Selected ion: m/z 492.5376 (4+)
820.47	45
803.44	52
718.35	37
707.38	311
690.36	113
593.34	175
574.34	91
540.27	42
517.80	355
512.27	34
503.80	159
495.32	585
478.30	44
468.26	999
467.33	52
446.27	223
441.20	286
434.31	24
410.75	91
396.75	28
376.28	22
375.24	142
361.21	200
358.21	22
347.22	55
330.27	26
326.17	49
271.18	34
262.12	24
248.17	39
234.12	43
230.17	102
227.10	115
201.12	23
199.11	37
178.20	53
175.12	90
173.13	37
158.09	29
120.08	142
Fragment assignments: 175.12 y1, 375.24 y3, 446.27 y4, 593.34 y5, 707.38 y6, 820.47 y7, 495.32 b2, 248.17 b2^2+, 361.21 b4^2+, 410.75 b5^2+, 468.26 b6^2+, 517.80 b7^2+, 574.34 b8^2+, 158.09 y1-NH3, 271.18 y2-NH3, 358.21 y3-NH3, 690.36 y6-NH3, 803.44 y7-NH3, 478.30 b2-NH3, 330.27 a1, 467.33 a2, 173.13 internal SL-CO, 199.11 internal PE-CO, 201.12 internal SL, 227.10 internal PE, 234.12 internal NF-CO, 262.12 internal NF, 326.17 internal PEV, 441.20 internal PEVD, 540.27 internal PEVDV, 120.08 imm F, 230.17 cleaved tag
Possible peptides: {"[+229.1629]-KHPEVDVLINFASLR": 0.75, "K[+229.1629]HPEVDVLINFASLR": 0.25}
Organism: Mus musculus
Precursor neutral mass: 1966.121 Da

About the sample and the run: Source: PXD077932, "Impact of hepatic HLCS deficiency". The analysed material came from Mus musculus. Experimental condition: run type: fraction series; material: liver; genotype: Hlcs floxed; time: 24 h fasted; tmt mix: eGFP-injected control and iCre-injected Hlcs liver knockout; fraction: 7. Protease used: trypsin. The measurements used Orbitrap Fusion Lumos as the mass spectrometer and HCD for fragmentation.